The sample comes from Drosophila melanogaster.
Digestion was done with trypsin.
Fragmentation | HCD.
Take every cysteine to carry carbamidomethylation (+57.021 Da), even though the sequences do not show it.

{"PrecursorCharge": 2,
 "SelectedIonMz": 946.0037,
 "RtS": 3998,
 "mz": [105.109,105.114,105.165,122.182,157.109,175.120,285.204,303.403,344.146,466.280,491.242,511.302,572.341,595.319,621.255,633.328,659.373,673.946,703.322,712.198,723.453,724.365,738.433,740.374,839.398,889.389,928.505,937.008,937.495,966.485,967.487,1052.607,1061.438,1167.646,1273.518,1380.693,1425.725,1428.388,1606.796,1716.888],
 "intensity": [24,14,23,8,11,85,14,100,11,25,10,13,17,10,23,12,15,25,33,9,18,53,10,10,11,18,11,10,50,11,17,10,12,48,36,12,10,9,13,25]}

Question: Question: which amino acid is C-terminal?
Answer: Arginine (R).

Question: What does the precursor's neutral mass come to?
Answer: Applying (m/z − 1.00728) × 2 yields 1889.993 Da.

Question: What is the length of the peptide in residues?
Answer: A total of 15 residues.

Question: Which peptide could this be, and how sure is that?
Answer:
1) RKPEIVISEDEEYKR 99%

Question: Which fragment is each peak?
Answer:
| m/z | ion |
|---|---|
| 157.109 | y1-H2O+ |
| 175.120 | y1+ |
| 285.204 | b2+ |
| 466.280 | y3+ |
| 511.302 | b4+ |
| 595.319 | y4+ |
| 723.453 | b6+ |
| 724.365 | y5+ |
| 839.398 | y6+ |
| 937.008 | parent-H2O++ |
| 937.495 | parent-NH3++ |
| 1052.607 | b9+ |
| 1167.646 | b10+ |
| 1380.693 | y11+ |
| 1425.725 | b12+ |
| 1606.796 | y13+ |
| 1716.888 | b14+ |

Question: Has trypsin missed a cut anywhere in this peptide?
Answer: Missed cleavages: 2; C-terminal to R1 and K14.

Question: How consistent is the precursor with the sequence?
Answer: From the calculated m/z, 945.9996, an error of +4.3 ppm follows.